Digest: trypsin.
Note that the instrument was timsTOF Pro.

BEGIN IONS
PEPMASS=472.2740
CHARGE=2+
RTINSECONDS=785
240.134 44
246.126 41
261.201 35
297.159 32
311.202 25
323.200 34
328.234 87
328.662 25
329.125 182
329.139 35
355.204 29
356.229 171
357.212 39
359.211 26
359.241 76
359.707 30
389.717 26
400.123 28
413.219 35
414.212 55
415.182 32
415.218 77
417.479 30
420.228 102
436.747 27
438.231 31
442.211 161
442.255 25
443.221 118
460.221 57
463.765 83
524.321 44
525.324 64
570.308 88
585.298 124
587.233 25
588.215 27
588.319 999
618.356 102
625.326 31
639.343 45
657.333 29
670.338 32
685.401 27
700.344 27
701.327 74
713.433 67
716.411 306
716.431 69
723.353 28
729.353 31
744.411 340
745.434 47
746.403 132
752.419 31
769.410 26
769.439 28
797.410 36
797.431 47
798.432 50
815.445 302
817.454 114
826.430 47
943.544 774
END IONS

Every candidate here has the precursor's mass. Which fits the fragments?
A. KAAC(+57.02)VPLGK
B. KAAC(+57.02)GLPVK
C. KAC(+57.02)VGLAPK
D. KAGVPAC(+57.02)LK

Answer: D
Per candidate, the matched b and y ions number 3 for A, 3 for B, 3 for C and 7 for D.

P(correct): 99%
Fragment assignments: 420.23 = y3, 588.32 = y5, 744.41 = y7, 815.45 = y8, 356.23 = b4, 524.32 = b6, 797.43 = b8, 240.13 = b3-17, 328.23 = a4, 769.44 = a8, 463.77 = precursor-17(2+), 943.54 = precursor, 442.21 = int. PAC(+57.02)L